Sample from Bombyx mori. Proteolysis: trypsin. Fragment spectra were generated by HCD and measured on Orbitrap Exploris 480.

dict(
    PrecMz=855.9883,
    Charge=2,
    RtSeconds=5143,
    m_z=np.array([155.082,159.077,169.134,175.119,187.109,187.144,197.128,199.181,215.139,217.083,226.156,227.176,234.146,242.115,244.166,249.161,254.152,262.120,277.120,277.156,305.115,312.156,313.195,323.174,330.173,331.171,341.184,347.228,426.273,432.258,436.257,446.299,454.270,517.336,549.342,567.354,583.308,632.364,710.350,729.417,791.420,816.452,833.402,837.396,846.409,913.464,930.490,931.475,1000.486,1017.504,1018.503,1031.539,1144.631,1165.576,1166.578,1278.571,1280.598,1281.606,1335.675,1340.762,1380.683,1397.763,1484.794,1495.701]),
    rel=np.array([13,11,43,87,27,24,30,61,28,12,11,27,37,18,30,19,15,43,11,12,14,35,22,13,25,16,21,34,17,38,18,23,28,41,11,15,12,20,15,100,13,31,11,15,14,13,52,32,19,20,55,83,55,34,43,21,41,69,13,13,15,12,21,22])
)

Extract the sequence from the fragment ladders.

The precursor's neutral mass is 1709.962 Da, given m/z 855.9883 and charge 2+.

From the C-terminus, the y series, with water plus one proton (19.018) as its origin:
y2 234.146: +215.128 = a gap that could be K + S
y3 347.228: +113.082 = L/I
y4 446.299: +99.071 = V
y5 517.336: +71.037 = A
y6 632.364: +115.028 = perhaps D
y7 729.417: +97.053 = P
y8 816.452: +87.035 = S
y9 930.490: +114.038 = N
y10 1031.539: +101.049 = T
y11 1144.631: +113.092 = L/I
y13 1340.762: +196.131 = a gap that could be P + V
The whole peptide (MH+) lies 370.21 above the last y ion, matching residues left unassigned

Take a proton (1.007) as the start and read the b series from the N-terminus:
b2 227.176: +226.169 = perhaps L/I + L/I
b 567.354: +340.178 = residues left unassigned

The complement of y 1340.762 lies 144.04 from b 227.176: a gap that could be G + S

Combined: <226.169><144.04><196.131>LTNSP<115.028>AVL<215.128>. These steps give only the mass of each gap. Leu and Ile weigh the same, so both are written L.

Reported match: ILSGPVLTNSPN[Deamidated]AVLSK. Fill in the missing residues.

IL weighs 226.168, for the gap of 226.169.
SG weighs 144.053, for the gap of 144.04.
PV weighs 196.121, for the gap of 196.131.
N[Deamidated] weighs 115.027, for the gap of 115.028.
SK weighs 215.127, for the gap of 215.128.
Whole peptide: calculated 1709.956 Da, measured 1709.962.

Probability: 99%
Fragment assignments:
199.181,a2
227.176,b2
234.146,y2
242.115,internal-SGP
254.152,internal-GPV
341.184,internal-SGPV
347.228,y3
446.299,y4
517.336,y5
549.342,b6-H2O
567.354,b6
583.308,internal-PN[Deamidated]AVLS
632.364,y6
729.417,y7
816.452,y8
913.464,y9-NH3
930.490,y9
1031.539,y10
1144.631,y11
1340.762,y13
1397.763,y14
1484.794,y15